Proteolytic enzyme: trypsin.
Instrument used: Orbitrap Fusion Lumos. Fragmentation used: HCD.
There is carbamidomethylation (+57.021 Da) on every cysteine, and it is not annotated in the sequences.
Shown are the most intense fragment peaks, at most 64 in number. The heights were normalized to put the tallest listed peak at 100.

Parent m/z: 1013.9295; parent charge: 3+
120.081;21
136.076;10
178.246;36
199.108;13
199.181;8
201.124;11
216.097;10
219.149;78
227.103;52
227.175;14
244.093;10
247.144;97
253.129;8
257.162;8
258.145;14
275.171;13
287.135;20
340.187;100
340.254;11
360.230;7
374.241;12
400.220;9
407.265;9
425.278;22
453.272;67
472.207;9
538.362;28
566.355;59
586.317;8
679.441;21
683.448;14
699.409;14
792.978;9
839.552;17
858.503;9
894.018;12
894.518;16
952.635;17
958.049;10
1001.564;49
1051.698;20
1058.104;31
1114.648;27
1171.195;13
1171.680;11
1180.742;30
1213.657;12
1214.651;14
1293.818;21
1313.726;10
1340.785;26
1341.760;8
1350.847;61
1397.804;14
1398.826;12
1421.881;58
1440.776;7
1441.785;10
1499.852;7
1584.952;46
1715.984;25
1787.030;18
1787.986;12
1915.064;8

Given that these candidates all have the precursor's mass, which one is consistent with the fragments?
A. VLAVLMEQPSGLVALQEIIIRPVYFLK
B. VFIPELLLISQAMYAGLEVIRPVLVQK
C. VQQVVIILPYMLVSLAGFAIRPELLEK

VFIPELLLISQAMYAGLEVIRPVLVQK, labeled B. The matched b and y ions number 1 for A, 27 for B and 1 for C.

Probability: 99%
Ions assigned: 120.081 is immonium F, 136.076 is immonium Y, 199.108 is int(PE-CO), 199.181 is int(LL-CO), 201.124 is int(IS), 216.097 is int(SQ), 219.149 is a2, 227.103 is int(PE), 227.175 is int(LL), 247.144 is b2, 257.162 is y2-H2O, 258.145 is y2-NH3, 275.171 is y2, 287.135 is int(SQA), 340.187 is int(IPE), 360.230 is b3, 374.241 is y3, 400.220 is int(ISQA), 453.272 is int(IPEL), 566.355 is int(PELLL), 586.317 is b5, 679.441 is int(PELLLI), 683.448 is y6, 699.409 is b6, 792.978 is y14 2+, 839.552 is y7, 858.503 is y15 2+, 894.018 is y16 2+, 894.518 is y16 2+ iso1, 952.635 is y8, 958.049 is y17 2+, 1001.564 is y18 2+, 1051.698 is y9, 1058.104 is y19 2+, 1114.648 is y20 2+, 1171.195 is y21 2+, 1180.742 is y10, 1293.818 is y11, 1340.785 is y24 2+, 1350.847 is y12, 1421.881 is y13, 1584.952 is y14, 1715.984 is y15, 1787.030 is y16, 1915.064 is y17